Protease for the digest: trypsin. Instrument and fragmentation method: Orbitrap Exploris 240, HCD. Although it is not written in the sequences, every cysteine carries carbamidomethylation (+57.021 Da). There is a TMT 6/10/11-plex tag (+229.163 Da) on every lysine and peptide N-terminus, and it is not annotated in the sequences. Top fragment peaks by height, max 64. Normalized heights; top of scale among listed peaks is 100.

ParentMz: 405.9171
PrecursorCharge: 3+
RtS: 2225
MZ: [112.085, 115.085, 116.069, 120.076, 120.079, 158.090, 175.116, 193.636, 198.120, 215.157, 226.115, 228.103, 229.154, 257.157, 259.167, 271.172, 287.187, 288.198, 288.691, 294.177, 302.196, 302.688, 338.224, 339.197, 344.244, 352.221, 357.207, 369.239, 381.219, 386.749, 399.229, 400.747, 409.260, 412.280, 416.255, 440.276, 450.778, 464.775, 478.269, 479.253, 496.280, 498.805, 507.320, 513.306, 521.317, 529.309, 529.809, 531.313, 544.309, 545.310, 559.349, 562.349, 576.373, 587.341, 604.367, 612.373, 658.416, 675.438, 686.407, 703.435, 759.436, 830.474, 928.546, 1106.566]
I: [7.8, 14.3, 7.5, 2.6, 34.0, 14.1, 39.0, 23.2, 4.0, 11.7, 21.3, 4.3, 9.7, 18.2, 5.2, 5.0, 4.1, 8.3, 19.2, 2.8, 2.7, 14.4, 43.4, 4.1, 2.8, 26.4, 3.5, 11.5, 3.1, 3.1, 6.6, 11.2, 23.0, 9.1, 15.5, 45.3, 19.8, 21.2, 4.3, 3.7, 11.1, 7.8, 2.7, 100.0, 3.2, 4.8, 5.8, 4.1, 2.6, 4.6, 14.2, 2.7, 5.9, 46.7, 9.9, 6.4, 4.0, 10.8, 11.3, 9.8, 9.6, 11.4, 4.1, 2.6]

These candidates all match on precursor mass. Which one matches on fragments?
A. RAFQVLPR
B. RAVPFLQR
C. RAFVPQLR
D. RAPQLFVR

C, peptide RAFVPQLR.

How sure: 99%
Peaks accounted for:
112.09	immonium R-17
120.08	immonium F
158.09	y1-17
175.12	y1
193.64	b1(2+)
198.12	internal-PQ-28
226.12	internal-PQ
229.15	b2(2+)
257.16	y4(2+)
271.17	y2-17
288.20	y2
294.18	b3-17(2+)
302.69	b3(2+)
339.20	internal-PQL
352.22	b4(2+)
399.23	y3-17
400.75	b5(2+)
416.26	y3
440.28	b2-17
464.78	b6(2+)
496.28	y4-17
513.31	y4
521.32	b7(2+)
576.37	a3
587.34	b3-17
604.37	b3
612.37	y5
675.44	a4
686.41	b4-17
703.44	b4
759.44	y6
830.47	y7
928.55	b6